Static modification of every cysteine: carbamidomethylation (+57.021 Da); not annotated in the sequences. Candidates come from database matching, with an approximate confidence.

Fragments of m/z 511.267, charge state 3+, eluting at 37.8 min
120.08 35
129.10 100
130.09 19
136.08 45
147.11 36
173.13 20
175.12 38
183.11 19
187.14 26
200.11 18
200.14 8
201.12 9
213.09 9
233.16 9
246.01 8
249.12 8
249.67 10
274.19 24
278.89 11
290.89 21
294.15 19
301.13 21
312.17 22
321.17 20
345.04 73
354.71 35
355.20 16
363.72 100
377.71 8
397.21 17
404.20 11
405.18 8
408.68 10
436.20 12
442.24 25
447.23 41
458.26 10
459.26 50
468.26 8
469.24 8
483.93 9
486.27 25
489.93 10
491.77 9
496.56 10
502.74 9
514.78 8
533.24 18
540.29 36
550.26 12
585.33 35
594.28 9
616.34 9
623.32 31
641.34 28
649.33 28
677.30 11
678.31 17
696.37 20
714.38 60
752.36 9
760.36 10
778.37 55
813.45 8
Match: (carb)-RKPDTIEVQQM(ox)K - 80%
Observed mass: 1530.779 Da
Fragment ions: 147.11: y1 | 294.15: y2 | 550.26: y4 | 649.33: y5 | 778.37: y6 | 200.11: b1 | 540.29: b4 | 641.34: b5 | 321.17: b5++ | 377.71: b6++ | 442.24: b7++ | 491.77: b8++ | 129.10: y1-H2O | 130.09: y1-NH3 | 404.20: y3-H2O | 405.18: y3-NH3 | 486.27: y4-CH4SO | 533.24: y4-NH3 | 585.33: y5-CH4SO | 714.38: y6-CH4SO | 760.36: y6-H2O | 594.28: y10-NH3++ | 623.32: b5-H2O | 312.17: b5-H2O++ | 489.93: prec-CH4SO+++

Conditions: Source species: Homo sapiens. The sample: strain: LX-2; material: hepatic stellate cells (live-cell labeling); comparison: 10 µM DP-PT probe versus no-probe control. The protease here was trypsin. The instrument in this experiment was Q Exactive; ions were fragmented by HCD.